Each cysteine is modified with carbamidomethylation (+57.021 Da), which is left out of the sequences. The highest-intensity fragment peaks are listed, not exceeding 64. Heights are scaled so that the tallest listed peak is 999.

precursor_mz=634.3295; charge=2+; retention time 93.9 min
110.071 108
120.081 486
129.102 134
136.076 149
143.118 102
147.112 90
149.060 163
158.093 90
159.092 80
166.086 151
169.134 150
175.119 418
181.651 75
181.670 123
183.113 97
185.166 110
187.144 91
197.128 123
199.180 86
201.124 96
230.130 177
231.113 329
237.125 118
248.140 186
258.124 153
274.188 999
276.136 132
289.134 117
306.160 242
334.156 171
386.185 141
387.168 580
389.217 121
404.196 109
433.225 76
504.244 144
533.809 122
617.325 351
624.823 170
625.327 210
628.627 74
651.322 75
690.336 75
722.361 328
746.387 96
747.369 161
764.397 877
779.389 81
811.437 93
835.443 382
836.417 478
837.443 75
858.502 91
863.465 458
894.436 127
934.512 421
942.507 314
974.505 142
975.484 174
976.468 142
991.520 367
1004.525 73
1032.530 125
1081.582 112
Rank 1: WFVIANYGAAR - 90%
Modified residues: none
Theoretical neutral mass: 1266.6509 Da
Error: -5.1 ppm
Intensity explained: 25%
Protein: Long-chain-fatty-acid--CoA ligase FadD13 (fadD2, P95227)
Organism: Mycobacterium tuberculosis
Fragment annotation:
- 120.081: F immonium
- 934.512: y(9)
- 175.119: y(1)
- 835.443: y(8)
- 722.361: y(7)
- 306.160: a(2)
- 625.327: parent-H2O++
- 334.156: b(2)
- 136.076: Y immonium
- 1081.582: y(10)
- 158.093: y(1)-NH3
- 159.092: W immonium
- 433.225: b(3)
- 651.322: y(6)
Likely interfering peptide: QFQVFLDDVR, 2+, precursor 633.83. Ions: y(2) 274.188, b(2) 276.136, y(3) 389.217, b(3) 404.196, y(4) 504.244, y(5) 617.325, y(6) 764.397, y(7) 863.465, y(8) 991.520

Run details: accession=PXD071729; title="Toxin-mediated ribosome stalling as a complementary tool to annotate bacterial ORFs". Source species: Mycobacterium tuberculosis H37Rv. Proteins were cut into peptides with trypsin. Spectra were acquired on Orbitrap Eclipse.